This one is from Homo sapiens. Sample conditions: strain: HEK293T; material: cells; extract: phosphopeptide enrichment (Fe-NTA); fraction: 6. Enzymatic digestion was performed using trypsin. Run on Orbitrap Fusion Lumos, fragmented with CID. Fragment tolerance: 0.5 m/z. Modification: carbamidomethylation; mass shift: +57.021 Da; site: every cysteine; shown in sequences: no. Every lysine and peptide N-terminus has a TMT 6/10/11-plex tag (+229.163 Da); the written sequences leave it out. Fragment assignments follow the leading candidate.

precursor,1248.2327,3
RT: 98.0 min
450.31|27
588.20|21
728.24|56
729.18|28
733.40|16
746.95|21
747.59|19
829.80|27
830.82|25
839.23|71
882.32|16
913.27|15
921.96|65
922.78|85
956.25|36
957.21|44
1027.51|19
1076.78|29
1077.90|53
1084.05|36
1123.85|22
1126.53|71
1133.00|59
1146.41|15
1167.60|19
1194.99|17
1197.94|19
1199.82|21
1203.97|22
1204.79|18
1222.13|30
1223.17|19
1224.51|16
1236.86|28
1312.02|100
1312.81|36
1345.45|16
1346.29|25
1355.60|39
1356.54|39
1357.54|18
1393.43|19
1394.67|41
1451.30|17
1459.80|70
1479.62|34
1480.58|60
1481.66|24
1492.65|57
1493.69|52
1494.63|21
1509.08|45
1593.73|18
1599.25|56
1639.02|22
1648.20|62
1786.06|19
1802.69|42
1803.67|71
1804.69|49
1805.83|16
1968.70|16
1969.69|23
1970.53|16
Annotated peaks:
450.31 → y3 +FQR
728.24 → y5 +YD
956.25 → y7 +LD
1479.62 → y12
1802.69 → y15 +PLL
1969.69 → y16 +S[+79.9663]
1077.90 → y18^2 +SP
1194.99 → y20^2 +HP
588.20 → b4
882.32 → b6 +MY
1355.60 → b11
1492.65 → b12 +H
746.95 → b12^2
1133.00 → b19^2
1593.73 → y28-H3PO4^2
921.96 → b16-H3PO4^2
1345.45 → b24-H3PO4^2
729.18 → y5 M+1
1356.54 → b11 M+1
1493.69 → b12 M+1
1970.53 → y16 M+1
Call: SAAEMYGSVTEHPSPS[+79.9663]PLLSSSFDLDYDFQR - low, 45%; else SAAEMYGSVTEHPS[+79.9663]PSPLLSSSFDLDYDFQR - low, 40%
Same sequence; the site is what is uncertain.
Source protein: Heterogeneous nuclear ribonucleoproteins C1/C2 (HNRNPC, P07910) | Location: 100-130 | Taxon: Homo sapiens